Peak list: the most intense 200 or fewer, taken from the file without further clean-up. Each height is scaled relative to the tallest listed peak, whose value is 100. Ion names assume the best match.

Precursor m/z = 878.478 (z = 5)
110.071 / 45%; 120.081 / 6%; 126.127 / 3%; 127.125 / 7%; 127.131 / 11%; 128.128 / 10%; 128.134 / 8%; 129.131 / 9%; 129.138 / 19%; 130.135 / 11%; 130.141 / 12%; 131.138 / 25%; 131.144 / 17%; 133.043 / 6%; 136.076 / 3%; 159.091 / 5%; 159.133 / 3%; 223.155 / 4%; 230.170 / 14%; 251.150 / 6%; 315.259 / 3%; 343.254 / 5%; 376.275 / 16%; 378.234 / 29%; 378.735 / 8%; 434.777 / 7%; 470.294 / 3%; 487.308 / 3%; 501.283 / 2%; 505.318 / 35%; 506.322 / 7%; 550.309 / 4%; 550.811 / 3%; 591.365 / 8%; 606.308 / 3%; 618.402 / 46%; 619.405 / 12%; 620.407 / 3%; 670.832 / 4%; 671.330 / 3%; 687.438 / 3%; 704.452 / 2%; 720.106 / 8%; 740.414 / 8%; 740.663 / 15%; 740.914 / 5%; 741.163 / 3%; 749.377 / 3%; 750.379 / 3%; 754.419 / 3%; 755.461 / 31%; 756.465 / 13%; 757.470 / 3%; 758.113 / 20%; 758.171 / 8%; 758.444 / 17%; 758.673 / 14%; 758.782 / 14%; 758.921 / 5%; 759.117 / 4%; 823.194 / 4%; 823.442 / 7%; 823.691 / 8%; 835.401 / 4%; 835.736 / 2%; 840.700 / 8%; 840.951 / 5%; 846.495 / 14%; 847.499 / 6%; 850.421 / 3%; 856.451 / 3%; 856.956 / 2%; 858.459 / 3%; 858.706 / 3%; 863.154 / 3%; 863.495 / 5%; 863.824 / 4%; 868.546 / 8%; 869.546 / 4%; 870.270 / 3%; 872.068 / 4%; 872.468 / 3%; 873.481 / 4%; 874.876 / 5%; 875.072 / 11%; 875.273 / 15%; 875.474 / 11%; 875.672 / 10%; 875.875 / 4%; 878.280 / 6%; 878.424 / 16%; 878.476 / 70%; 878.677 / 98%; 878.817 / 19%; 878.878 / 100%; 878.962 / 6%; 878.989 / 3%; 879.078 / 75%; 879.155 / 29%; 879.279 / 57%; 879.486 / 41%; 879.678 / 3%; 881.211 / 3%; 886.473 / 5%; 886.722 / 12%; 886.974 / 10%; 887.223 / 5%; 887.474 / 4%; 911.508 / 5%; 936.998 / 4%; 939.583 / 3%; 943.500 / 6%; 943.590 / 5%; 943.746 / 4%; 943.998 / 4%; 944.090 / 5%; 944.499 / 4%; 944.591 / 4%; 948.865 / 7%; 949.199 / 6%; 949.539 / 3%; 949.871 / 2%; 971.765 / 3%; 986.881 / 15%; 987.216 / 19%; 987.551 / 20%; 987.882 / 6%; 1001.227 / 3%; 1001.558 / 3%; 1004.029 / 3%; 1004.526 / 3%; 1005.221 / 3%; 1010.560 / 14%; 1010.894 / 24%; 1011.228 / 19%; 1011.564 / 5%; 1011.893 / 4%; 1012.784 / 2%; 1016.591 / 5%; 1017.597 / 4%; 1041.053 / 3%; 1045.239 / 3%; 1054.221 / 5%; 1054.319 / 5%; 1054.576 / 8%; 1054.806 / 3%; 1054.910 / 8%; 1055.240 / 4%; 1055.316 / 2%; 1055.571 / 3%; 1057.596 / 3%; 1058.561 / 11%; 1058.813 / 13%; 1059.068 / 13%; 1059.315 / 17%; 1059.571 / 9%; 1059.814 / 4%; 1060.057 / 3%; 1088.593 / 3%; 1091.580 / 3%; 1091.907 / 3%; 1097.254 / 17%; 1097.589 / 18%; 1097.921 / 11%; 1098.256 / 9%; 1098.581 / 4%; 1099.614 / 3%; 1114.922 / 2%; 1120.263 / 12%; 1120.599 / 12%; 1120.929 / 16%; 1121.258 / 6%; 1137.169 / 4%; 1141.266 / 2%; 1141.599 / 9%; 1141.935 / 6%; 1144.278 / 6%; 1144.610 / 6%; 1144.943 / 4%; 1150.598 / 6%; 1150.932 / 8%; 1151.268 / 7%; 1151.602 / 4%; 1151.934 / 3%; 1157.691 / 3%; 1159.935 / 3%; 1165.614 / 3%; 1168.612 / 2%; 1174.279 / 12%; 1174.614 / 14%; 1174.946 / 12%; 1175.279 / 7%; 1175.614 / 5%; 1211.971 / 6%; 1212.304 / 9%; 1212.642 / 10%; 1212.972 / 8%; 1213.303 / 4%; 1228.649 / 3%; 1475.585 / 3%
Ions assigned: 376.275 -> y1+ +K[TMT6plex], 505.318 -> y2+ +E, 618.402 -> y3+ +L, 755.461 -> y4+ +H, 378.234 -> y4++, 868.546 -> y5+ +L, 434.777 -> y5++, 939.583 -> y6+ +A, 470.294 -> y6++, 1099.614 -> y7+ +C[Carbamidomethyl], 550.309 -> y7++, 1228.649 -> y8+ +E, 343.254 -> b1+ +[TMT6plex]-I, 846.495 -> b5+, 943.590 -> b10++, 758.113 -> b13+++ +RDD, 863.154 -> b15+++ +WE, 948.865 -> b18+++ +SGL, 986.881 -> b19+++ +N, 1010.560 -> b20+++ +A, 1097.254 -> b22+++ +ME, 1150.598 -> b23+++ +C[Carbamidomethyl], 1174.279 -> b24+++ +A, 1211.971 -> b25+++ +L, 487.308 -> y2-H2O+, 315.259 -> a1+, 874.876 -> precursor-H2O^5, 875.072 -> precursor-NH3^5, 878.476 -> precursor^5, 223.155 -> int LH-CO, 251.150 -> int LH, 110.071 -> imm H, 120.081 -> imm F, 133.043 -> imm C(cam), 159.091 -> imm W, 230.170 -> tag ion, 126.127 -> tag reporter, 127.125 -> tag reporter, 127.131 -> tag reporter, 128.128 -> tag reporter, 128.134 -> tag reporter, 129.131 -> tag reporter, 129.138 -> tag reporter, 130.135 -> tag reporter, 130.141 -> tag reporter, 131.138 -> tag reporter, 131.144 -> tag reporter, 378.735 -> y4++ M+1, 506.322 -> y2+ M+1, 550.811 -> y7++ M+1, 619.405 -> y3+ M+1, 620.407 -> y3+ M+2, 756.465 -> y4+ M+1, 757.470 -> y4+ M+2, 758.444 -> b13+++ M+1, 758.782 -> b13+++ M+2, 759.117 -> b13+++ M+3, 847.499 -> b5+ M+1, 863.495 -> b15+++ M+1, 863.824 -> b15+++ M+2, 869.546 -> y5+ M+1, 875.273 -> precursor-NH3^5 M+1, 875.474 -> precursor-NH3^5 M+2, 875.672 -> precursor-NH3^5 M+3, 878.677 -> precursor^5 M+1, 878.878 -> precursor^5 M+2, 879.078 -> precursor^5 M+3, 944.090 -> b10++ M+1, 944.591 -> b10++ M+2, 949.199 -> b18+++ M+1, 949.539 -> b18+++ M+2, 949.871 -> b18+++ M+3, 987.216 -> b19+++ M+1, 987.551 -> b19+++ M+2, 987.882 -> b19+++ M+3, 1010.894 -> b20+++ M+1, 1011.228 -> b20+++ M+2, 1011.564 -> b20+++ M+3, 1097.589 -> b22+++ M+1, 1097.921 -> b22+++ M+2, 1098.256 -> b22+++ M+3, 1150.932 -> b23+++ M+1, 1151.268 -> b23+++ M+2, 1151.602 -> b23+++ M+3, 1174.614 -> b24+++ M+1, 1174.946 -> b24+++ M+2, 1175.279 -> b24+++ M+3, 1212.304 -> b25+++ M+1, 1212.642 -> b25+++ M+2, 1212.972 -> b25+++ M+3
Plausible peptides:
1) [TMT6plex]-IFLQDIK[TMT6plex]K[TMT6plex]PDRDDWESGLNAMEC[Carbamidomethyl]ALHLEK[TMT6plex]	0.99
Modified residues: a TMT 6/10/11-plex tag on the N-terminus, a TMT 6/10/11-plex tag on K7, a TMT 6/10/11-plex tag on K8, carbamidomethylation on C23 and a TMT 6/10/11-plex tag on K29
Formula: C184[13C]16H319N45[15N]4O56S2
Intensity explained: 64%
Precursor neutral mass: 4387.354 Da
Order taken from the database: F2-D5, I6-D10, R11-D13, W14-E15, S16-L18

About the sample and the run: The origin of the sample is Mus musculus. Experimental condition: strain: C57BL/6N; sex: male and female mixed in TMT set. The peptides result from digestion with trypsin. Tandem mass spectra were obtained on Orbitrap Exploris 240 by means of HCD fragmentation.